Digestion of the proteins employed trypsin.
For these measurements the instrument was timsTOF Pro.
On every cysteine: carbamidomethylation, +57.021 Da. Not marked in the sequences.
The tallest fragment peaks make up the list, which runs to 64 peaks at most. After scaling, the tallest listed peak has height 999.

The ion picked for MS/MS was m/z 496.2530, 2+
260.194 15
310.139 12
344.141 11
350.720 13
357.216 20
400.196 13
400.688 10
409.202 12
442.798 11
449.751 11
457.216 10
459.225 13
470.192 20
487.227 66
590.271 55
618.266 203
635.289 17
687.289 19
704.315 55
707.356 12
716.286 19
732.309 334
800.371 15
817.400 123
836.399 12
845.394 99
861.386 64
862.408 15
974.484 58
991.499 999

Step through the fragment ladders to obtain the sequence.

The precursor at m/z 496.2530 with charge 2+ has a neutral mass of 990.491 Da.

For the b series, read from the N-terminus and start from a proton (1.007):
b? 400.196: +399.189 = a gap (residues unknown)
b? 487.227: +87.031 = S
b? 618.266: +131.039 = M
b? 732.309: +114.043 = N
b? 845.394: +113.085 = L/I
MH+ minus water minus the last b ion: 128.09 = K

Putting the steps together: {399.189}SMNLK. This is not a full sequence. Leu and Ile weigh the same, so both are written L.

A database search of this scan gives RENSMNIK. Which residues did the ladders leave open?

399.189 = REN (calculated 399.187)
Calculated mass 990.492 Da; observed 990.491 Da.

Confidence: very strong, 99%
Fragment ions:
y2: 260.194
y3-NH3: 357.216
b3: 400.196
y7-H2O²⁺: 409.202
b4: 487.227
a5: 590.271
b5: 618.266
a6: 704.315
b6: 732.309
a7: 817.400
b7: 845.394
precursor: 991.499